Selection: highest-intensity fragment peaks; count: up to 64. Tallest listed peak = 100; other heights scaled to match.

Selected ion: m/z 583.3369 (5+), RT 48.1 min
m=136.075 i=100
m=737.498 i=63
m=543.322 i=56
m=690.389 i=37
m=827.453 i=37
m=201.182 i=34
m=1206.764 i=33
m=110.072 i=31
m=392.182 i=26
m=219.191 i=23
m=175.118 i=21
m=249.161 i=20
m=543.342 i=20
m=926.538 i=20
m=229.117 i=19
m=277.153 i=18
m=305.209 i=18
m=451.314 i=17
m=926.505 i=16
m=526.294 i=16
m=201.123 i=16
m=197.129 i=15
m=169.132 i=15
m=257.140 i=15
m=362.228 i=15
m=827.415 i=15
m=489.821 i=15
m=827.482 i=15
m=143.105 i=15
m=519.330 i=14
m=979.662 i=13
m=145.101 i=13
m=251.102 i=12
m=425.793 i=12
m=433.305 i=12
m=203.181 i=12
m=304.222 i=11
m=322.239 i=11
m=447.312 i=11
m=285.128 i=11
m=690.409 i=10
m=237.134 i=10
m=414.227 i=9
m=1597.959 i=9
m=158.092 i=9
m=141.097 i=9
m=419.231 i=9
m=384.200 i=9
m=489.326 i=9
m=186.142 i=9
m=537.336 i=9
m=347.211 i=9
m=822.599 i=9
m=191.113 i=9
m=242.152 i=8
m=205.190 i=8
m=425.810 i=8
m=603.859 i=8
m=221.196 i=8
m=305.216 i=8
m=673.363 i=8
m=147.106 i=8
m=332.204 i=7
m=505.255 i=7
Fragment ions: y1 +R 175.118; y5 543.322; y6 +F 690.389; y7 +H 827.453; y7++ 414.227; y8 +V 926.505; y9+++ +L 347.211; b1 +[iTRAQ8plex]-K[iTRAQ8plex] 737.498; b2++ +L 425.810; b5 +QLD 1206.764; b8 +YLD 1597.959; y1-NH3 158.092; y5-NH3 526.294; y6-NH3 673.363; a2 822.599; int PV-CO 169.132; int PV 197.129; int LD-CO 201.123; int LD 229.117; int VH 237.134; int YL-CO 249.161; int YL 277.153; int VHF 384.200; int LDY 392.182; immonium H 110.072; immonium Y 136.075; whole tag 305.209
Top candidate: [iTRAQ8plex]-K[iTRAQ8plex]LQLDYLDLYLVHFPVATR
Reliability: 99%
Mods: an iTRAQ 8-plex tag on the N-terminus and an iTRAQ 8-plex tag on K1
Molecular formula: C124[13C]14H218N32[15N]2O34
Mass error: -10.4 ppm
Matched intensity: 58%
Backbone bonds with an ion: 10 of 18
Observed mass: 2911.648 Da
Order taken from the database: Q3-D5, Y6-D8, L9-Y10, P15-T18

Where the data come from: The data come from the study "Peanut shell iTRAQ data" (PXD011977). The sample derives from Arachis hypogaea. Experimental condition: run type: fraction series; material: shell; extract: high-pH reversed-phase peptide fraction; itraq channels: mixed treatment conditions. The protein sample was treated with trypsin for digestion. The measurements were made on TripleTOF 5600.